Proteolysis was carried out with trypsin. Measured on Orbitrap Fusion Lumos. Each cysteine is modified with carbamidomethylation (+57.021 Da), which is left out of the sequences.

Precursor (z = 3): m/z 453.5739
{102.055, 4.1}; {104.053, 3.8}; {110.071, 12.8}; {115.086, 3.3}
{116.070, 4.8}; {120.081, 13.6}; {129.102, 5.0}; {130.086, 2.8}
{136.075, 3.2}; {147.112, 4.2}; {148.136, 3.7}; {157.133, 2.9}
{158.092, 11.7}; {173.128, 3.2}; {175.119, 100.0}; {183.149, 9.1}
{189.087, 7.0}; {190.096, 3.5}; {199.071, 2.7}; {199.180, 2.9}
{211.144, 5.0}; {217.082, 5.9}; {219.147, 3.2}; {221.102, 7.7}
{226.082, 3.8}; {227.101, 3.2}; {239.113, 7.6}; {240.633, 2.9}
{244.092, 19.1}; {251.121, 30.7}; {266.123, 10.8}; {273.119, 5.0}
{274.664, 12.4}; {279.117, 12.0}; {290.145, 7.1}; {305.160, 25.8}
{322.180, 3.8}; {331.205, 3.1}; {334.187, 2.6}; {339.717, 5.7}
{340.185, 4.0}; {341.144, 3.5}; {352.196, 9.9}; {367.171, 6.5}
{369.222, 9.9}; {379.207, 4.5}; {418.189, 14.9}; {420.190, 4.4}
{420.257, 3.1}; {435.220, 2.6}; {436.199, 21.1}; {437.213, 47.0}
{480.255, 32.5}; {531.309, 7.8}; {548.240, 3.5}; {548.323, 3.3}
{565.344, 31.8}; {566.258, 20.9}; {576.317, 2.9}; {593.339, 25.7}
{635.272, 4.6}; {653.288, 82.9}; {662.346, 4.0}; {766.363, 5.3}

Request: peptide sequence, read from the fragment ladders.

The 3+ precursor ion, m/z 453.5739, has neutral mass 1357.700 Da.

Series: y; read from: C-terminus; start: water plus a proton (19.018):
y1 175.119: +156.101 = R
y2 290.145: +115.026 = D
y3 437.213: +147.068 = F
y4 566.258: +129.045 = E
y5 653.288: +87.030 = S
Step from the last y ion to MH+: 705.42 = a gap of unknown composition

b fragments, read from the N-terminus, starting with one proton (1.007):
b? 352.196: +351.189 = a gap of unknown composition
b? 480.255: +128.059 = Q
b? 593.339: +113.084 = L/I

The complement of y 653.288 lies 113.09 from b 593.339: L/I

Sequence with mass gaps: [gap 351.189]QLLSEFDR. L = Leu or Ile.

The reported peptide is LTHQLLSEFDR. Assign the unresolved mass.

LTH accounts for the 351.189 gap (calc. 351.191).
Peptide mass: 1357.699 Da (calculated).

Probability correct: 0.99
Ion assignments:
y1	175.119
y5	653.288
y3	437.213
b4	480.255
a5	565.344
b5	593.339
y4	566.258
imm(F)	120.081
imm(H)	110.071
y1-NH3	158.092
int(HQ)	266.123
b3	352.196
int(TH-H2O)	221.102
int(TH)	239.113
y2	290.145
int(SE-CO)	189.087
int(THQ)	367.171
int(SE)	217.082
y2-NH3	273.119
y5-H2O	635.272
int(HQL)	379.207
y3-NH3	420.190
imm(E)	102.055
y4-H2O	548.240
b5-NH3	576.317
b4(2+)	240.633
int(SE-H2O)	199.071
b3-H2O	334.187